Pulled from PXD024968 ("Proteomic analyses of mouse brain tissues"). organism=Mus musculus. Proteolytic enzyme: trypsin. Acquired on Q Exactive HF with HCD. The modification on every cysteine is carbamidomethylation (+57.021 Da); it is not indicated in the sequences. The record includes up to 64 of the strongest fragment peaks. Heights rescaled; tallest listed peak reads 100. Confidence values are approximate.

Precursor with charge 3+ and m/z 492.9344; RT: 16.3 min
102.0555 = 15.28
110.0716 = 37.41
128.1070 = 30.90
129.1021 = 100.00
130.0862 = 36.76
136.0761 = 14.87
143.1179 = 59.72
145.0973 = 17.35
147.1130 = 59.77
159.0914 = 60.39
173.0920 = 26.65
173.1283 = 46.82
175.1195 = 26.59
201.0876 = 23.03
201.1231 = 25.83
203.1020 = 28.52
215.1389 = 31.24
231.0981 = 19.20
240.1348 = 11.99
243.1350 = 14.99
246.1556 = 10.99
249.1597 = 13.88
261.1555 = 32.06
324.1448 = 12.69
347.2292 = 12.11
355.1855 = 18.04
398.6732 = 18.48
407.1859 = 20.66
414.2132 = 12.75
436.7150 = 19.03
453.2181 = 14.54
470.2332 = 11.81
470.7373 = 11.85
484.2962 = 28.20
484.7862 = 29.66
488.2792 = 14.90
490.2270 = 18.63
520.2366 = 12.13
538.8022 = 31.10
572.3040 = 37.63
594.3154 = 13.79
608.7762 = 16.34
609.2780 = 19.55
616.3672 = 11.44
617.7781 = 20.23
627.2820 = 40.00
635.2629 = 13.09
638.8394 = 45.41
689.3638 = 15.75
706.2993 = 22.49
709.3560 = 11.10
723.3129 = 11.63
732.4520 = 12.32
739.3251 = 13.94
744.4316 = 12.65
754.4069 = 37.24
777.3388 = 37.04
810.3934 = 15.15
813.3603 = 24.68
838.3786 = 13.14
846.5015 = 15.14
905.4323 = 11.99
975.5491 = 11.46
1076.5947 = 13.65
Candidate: VTAETENGKTVTVK
ID confidence: high
Chemical formula: C62H109N17O24
Matched intensity: 33%
Bond coverage: 8 of 13
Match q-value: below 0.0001
Order not shown by the fragments: A3-E4, G8-V11, T12-V13
Explained peaks: imm E = 102.0555 | y1-H2O = 129.1021 | y1-NH3 = 130.0862 | y1 = 147.1130 | a2 = 173.1283 | b2 = 201.1231 | y4-NH3++ = 215.1389 | y3 = 347.2292 | y9++ = 488.2792 | y10++ = 538.8022 | y11-H2O++ = 594.3154 | y12++ = 638.8394 | y13++ = 689.3638 | y7 = 732.4520 | y8 = 846.5015 | y9 = 975.5491 | y10 = 1076.5947
Probably co-isolated: LEEAEKAADESER (3+), giving y1 = 175.1195 | b2 = 243.1350 | y4 = 520.2366 | y5 = 635.2629 | y6 = 706.2993 | y7 = 777.3388 | y8 = 905.4323